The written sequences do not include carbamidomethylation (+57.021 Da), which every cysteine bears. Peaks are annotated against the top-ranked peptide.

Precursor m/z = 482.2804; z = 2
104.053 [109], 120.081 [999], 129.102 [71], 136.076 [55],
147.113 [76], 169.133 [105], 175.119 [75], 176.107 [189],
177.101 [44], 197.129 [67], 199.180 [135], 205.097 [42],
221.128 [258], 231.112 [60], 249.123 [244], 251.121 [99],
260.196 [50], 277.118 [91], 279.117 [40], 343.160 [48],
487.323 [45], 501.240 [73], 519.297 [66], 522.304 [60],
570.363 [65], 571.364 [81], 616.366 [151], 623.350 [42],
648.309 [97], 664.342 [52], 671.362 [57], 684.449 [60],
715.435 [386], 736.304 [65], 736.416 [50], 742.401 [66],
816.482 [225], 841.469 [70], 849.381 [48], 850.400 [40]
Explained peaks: y1 147.113, y2 260.196, y4 487.323, y5 616.366, y6 715.435, y7 816.482, b2 249.123, y1-H2O 129.102, b2-H2O 231.112, a2 221.128, VEN internal 343.160, immonium F 120.081
Interpretation: FTVENILK (99%)
Modified residues: none | Chemical formula: C45H74N10O13 | Monoisotopic mass: 962.5437 Da | Precursor error: +2.7 ppm | Intensity explained: 56% | Backbone bonds with an ion: 6 of 7 | Measured neutral mass: 962.546 Da

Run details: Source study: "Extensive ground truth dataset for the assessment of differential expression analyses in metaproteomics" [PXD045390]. The protein sample was treated with trypsin for digestion. The peptide ions were fragmented by HCD; the mass spectrometer was Orbitrap Exploris 480.